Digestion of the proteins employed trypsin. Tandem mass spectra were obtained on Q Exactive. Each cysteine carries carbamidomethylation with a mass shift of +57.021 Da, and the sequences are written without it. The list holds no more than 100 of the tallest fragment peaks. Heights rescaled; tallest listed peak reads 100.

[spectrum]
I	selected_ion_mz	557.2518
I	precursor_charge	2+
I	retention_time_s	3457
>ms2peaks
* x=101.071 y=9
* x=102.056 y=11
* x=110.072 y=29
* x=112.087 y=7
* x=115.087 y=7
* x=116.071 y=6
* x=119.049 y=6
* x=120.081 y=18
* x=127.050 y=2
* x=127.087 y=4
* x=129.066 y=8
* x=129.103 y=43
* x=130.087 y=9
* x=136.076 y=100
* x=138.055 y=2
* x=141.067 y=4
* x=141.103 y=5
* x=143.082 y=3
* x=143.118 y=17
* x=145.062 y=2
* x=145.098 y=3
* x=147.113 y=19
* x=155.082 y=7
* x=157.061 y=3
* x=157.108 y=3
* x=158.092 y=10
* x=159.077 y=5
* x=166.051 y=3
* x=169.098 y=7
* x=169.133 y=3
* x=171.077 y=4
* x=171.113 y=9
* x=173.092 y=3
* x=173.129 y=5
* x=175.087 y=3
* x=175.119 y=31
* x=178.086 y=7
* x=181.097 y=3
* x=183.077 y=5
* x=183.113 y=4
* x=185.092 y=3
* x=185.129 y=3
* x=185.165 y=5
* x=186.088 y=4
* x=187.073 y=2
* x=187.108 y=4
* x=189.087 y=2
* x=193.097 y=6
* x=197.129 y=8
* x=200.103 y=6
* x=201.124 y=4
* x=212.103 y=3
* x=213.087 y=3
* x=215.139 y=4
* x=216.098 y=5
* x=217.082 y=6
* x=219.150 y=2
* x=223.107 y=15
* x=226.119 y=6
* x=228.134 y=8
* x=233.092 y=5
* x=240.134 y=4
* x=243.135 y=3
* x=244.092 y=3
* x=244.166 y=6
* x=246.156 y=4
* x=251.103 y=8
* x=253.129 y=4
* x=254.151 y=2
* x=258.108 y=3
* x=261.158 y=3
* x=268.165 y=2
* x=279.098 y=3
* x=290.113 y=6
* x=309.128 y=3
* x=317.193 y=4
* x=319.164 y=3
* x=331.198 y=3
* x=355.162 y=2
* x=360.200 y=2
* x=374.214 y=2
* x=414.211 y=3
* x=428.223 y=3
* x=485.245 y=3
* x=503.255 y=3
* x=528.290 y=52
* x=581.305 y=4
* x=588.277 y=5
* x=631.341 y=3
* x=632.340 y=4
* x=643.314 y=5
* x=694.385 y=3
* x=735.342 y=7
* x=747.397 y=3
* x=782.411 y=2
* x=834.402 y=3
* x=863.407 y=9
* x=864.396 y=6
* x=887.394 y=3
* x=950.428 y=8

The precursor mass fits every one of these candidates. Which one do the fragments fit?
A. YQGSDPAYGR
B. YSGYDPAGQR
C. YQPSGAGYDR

Result: B, YSGYDPAGQR.

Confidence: 0.99
Peak labels:
136.076	imm(Y)
528.290	y5
175.119	y1
223.107	a2
158.092	y1-NH3
101.071	imm(Q)
863.407	y8
950.428	y9
251.103	b2
112.087	imm(R-NH3)
290.113	b3-H2O
226.119	internal PAG
643.314	y6
233.092	b2-H2O
157.108	y1-H2O
414.211	y4-NH3
360.200	y3